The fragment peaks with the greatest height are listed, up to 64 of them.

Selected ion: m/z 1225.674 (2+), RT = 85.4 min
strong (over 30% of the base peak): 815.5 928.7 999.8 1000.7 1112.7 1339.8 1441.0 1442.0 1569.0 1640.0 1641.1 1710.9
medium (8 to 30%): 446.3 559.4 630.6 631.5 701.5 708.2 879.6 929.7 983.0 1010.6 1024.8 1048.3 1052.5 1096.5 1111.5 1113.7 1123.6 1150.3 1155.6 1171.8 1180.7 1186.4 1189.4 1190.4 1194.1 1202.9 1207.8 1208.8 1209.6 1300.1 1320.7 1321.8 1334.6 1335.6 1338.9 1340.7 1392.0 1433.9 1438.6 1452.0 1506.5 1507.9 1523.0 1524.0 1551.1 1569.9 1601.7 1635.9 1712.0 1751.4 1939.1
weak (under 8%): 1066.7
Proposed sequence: IGIIDDIAAQTNLLALNAAIEAAR
Assignment confidence: fairly high
Lower-ranked matches: none
Chemical formula: C107H184N30O35 | Theoretical neutral mass: 2449.3540 Da | Intensity explained: 68% | Cleavages seen: 14 of 23 | Observed mass: 2449.333 Da
Fragment matches: 446.3: y4 | 559.4: y5 | 630.6: y6 | 701.5: y7 | 815.5: y8 | 928.7: y9 | 999.8: y10 | 1112.7: y11 | 1339.8: y13 | 1441.0: y14 | 1569.0: y15 | 1640.0: y16 | 1710.9: y17 | 1939.1: y19 | 1010.6: b10 | 1338.9: b13 | 1452.0: b14 | 1523.0: b15 | 1635.9: b16 | 1433.9: b14-18 | 1207.8: y12-18 or b12-18 | 1321.8: b13-17 or y13-18 | 929.7: y9 iso1 | 1000.7: y10 iso1 | 1113.7: y11 iso1 | 1340.7: y13 iso1 | 1442.0: y14 iso1 | 1524.0: b15 iso1 | 1569.9: y15 iso1 | 1641.1: y16 iso1 | 1712.0: y17 iso1

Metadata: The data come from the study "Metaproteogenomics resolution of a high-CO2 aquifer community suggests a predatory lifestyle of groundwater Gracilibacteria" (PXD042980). Filter protein extraction (SDS, sonication, TCA precipitation), SDS-PAGE with ten gel slices per lane, in-gel trypsin digestion; C18 nanoLC (82 min gradient) on LTQ Orbitrap Elite, CID top 20 DDA. Recorded for this sample: organism: groundwater microbial community; material: filtered groundwater biomass; setting: high-CO2 cold-water geyser groundwater; extract: SDS protein extract, in-gel tryptic digest. enzyme=trypsin. For these measurements the instrument was LTQ Orbitrap Elite and fragmentation was done by CID. Fragments were measured at unit resolution, so match them within 0.5 m/z.